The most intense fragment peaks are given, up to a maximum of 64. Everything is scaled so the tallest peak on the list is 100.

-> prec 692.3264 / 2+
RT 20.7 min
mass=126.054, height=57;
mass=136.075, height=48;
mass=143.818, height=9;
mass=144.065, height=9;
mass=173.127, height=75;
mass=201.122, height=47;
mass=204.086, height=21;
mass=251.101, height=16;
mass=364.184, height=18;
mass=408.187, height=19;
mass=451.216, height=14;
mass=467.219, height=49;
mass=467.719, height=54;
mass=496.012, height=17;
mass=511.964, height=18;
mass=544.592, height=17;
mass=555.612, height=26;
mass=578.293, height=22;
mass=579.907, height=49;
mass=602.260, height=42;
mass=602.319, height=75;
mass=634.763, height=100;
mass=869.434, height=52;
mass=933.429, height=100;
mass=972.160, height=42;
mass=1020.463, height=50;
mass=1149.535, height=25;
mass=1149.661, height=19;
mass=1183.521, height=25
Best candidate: SIYSPEEAVNM[Oxidation]K, probable, 90%
Modified residues: oxidation on M11
Explained intensity: 53%
Bond coverage: 5 of 11
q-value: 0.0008
Observed mass: 1382.638 Da
Residues the ladder does not order: S1-I2, P5-E7, A8-V9, N10-K12
Peak annotations: {"136.075": "imm(Y)", "173.127": "a2", "201.122": "b2", "251.101": "int(YS)", "364.184": "b3", "408.187": "y3", "451.216": "b4", "467.219": "y8(2+)", "467.719": "y8(2+)+i", "578.293": "y5", "869.434": "y8-CH4SO", "933.429": "y8", "1020.463": "y9", "1183.521": "y10"}

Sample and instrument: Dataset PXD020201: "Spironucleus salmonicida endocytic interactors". Species of origin: Spironucleus salmonicida. Conditions of this sample: extract: native anti-HA co-immunoprecipitation eluate. Proteins were subjected to digestion with trypsin. Instrument | Orbitrap Fusion Lumos.